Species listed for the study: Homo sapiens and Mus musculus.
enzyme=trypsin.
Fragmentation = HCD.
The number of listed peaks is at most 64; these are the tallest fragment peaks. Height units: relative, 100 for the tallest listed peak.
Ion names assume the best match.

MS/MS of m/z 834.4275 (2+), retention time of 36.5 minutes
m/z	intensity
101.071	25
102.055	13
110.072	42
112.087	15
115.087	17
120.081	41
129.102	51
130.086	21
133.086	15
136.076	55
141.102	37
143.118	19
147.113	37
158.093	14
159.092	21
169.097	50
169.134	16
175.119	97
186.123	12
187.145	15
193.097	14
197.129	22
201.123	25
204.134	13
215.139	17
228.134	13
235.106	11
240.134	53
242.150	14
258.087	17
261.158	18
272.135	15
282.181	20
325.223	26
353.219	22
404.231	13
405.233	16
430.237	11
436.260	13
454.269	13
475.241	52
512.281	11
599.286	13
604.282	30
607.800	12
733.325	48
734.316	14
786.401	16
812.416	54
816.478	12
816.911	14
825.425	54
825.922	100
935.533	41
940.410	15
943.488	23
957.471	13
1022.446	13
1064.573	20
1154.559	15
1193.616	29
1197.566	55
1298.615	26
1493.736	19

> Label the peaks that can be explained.
y1 +R at 175.119 | y3 +WN at 475.241 | y4 +E at 604.282 | y5 +E at 733.325 | y9 2+ at 607.800 | b2 +AP at 169.097 | b3 +A at 240.134 | b4 +L at 353.219 | b5 +T at 454.269 | b9 at 935.533 | b10 +E at 1064.573 | b11 +E at 1193.616 | b13 +WN at 1493.736 | y1-NH3 at 158.093 | y2-NH3 at 272.135 | y9-NH3 at 1197.566 | y9-NH3 2+ at 599.286 | y10-NH3 at 1298.615 | b5-H2O at 436.260 | a2 at 141.102 | a4 at 325.223 | precursor-H2O 2+ at 825.425 | precursor-NH3 2+ at 825.922 | int LT-CO at 187.145 | int LT-H2O at 197.129 | int LT at 215.139 | int PAL at 282.181 | imm. E at 102.055 | imm. R-NH3 at 112.087 | imm. W at 159.092

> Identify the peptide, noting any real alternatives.
APALTPIRDEEWNR
ID confidence: 0.99

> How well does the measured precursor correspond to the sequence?
Theory gives m/z 834.4286; the error is then -1.4 ppm.